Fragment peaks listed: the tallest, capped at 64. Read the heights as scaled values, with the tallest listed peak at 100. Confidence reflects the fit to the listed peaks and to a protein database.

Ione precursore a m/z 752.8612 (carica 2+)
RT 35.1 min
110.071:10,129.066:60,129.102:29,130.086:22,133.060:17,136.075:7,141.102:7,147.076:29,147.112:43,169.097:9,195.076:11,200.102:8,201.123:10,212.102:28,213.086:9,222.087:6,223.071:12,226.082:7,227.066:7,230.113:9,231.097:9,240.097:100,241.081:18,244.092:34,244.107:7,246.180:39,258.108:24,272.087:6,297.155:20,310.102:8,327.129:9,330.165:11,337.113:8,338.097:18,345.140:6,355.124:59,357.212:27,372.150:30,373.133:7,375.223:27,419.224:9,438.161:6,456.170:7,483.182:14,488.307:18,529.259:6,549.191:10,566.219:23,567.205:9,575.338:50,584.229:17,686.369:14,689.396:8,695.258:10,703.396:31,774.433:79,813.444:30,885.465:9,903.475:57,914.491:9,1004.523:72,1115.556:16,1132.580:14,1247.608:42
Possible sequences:
- EQDQTEAQSLEVK (near certain)
Modified residues: none; Chemical formula: C61H101N17O27; Monoisotopic mass: 1503.7053 Da; Explained intensity: 70%; Backbone bonds with an ion: 11 of 12; Species: Sparus aurata; Residues the ladder does not order: E1-Q2
Labelled peaks: y1-H2O (129.10); y1-NH3 (130.09); y1 (147.11); int. AQ (200.10); int. SL (201.12); int. TE-H2O (213.09); a2 (230.11); int. TE (231.10); b2-H2O (240.10); b2-NH3 (241.08); int. QD (244.09); y2 (246.18); b2 (258.11); int. SLE (330.17); a3 (345.14); b3-H2O (355.12); y3-H2O (357.21); int. QDQ (372.15); b3 (373.13); y3 (375.22); b4-H2O (483.18); y4 (488.31); y5 (575.34); b5-H2O (584.23); y6-NH3 (686.37); y6 (703.40); y7 (774.43); y8-H2O (885.47); y8 (903.48); y9 (1004.52); y10-NH3 (1115.56); y10 (1132.58); y11 (1247.61)

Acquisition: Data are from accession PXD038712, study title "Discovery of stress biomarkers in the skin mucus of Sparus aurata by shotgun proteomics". The sample comes from Sparus aurata. Experimental condition: material: skin mucus; treatment: hypoxia. For digestion, trypsin was used. Analysis was carried out on Q Exactive.